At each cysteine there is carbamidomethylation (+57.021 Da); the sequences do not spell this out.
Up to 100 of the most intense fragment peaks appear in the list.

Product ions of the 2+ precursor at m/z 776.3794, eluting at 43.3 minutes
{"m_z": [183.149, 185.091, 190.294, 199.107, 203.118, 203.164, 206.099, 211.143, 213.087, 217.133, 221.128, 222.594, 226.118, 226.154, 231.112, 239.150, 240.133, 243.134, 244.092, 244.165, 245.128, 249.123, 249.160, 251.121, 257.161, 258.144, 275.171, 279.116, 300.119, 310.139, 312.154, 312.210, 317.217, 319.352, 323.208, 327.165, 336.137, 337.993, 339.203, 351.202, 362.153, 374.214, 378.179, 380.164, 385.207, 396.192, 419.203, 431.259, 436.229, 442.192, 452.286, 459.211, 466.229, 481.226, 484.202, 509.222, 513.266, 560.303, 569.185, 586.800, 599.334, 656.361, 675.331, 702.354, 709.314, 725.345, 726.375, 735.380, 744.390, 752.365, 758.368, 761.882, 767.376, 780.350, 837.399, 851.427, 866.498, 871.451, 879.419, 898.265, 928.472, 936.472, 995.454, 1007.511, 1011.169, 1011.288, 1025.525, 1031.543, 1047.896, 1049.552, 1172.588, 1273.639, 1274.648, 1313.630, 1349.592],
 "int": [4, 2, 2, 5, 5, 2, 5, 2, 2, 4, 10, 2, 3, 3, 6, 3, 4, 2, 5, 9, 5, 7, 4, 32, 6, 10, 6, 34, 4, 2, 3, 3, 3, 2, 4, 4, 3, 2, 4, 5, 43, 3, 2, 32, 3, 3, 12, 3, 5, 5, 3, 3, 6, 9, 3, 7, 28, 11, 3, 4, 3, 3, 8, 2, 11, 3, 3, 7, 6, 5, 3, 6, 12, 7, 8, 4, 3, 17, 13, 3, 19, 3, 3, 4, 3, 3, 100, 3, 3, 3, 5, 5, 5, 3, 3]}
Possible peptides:
#1 MFTFPGPVDQDAVK	confident, 99%
Mods: none
Molecular formula: C71H106N16O21S
Theoretical neutral mass: 1550.7439 Da
Share of listed intensity explained: 61%
Source protein: Putative heat shock protein (CTHT_0042100, G0SAF6)
Protein's organism: Chaetomium thermophilum
Measured neutral mass: 1550.744 Da
Stretches of unproven order: M1-F2, P7-V8, Q10-D11, A12-K14
Labelled peaks: internal FP-CO 217.133 | internal FT-CO 221.128 | internal FT-H2O 231.112 | internal DQ 244.092 | internal FP 245.128 | internal FT 249.123 | a2 251.121 | b2 279.116 | internal PVD 312.154 | y3 317.217 | internal PGPV 351.202 | b3-H2O 362.153 | internal FTF-H2O 378.179 | b3 380.164 | internal FTF 396.192 | y8^2 436.229 | internal PGPVD 466.229 | b4-H2O 509.222 | y10^2 513.266 | y5 560.303 | y11^2 586.800 | y6 675.331 | precursor-H2O^2 767.376 | y8 871.451 | y9 928.472 | y10-H2O 1007.511 | y10 1025.525 | y11 1172.588 | y12 1273.639 | y12 M+1 1274.648

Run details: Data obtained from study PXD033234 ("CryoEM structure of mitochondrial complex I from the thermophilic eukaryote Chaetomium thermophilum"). The origin of the sample is Thermochaetoides thermophila. The sample: material: purified mitochondrial complex I. Protease: trypsin. Acquisition details: instrument Orbitrap Fusion Lumos, fragmentation HCD.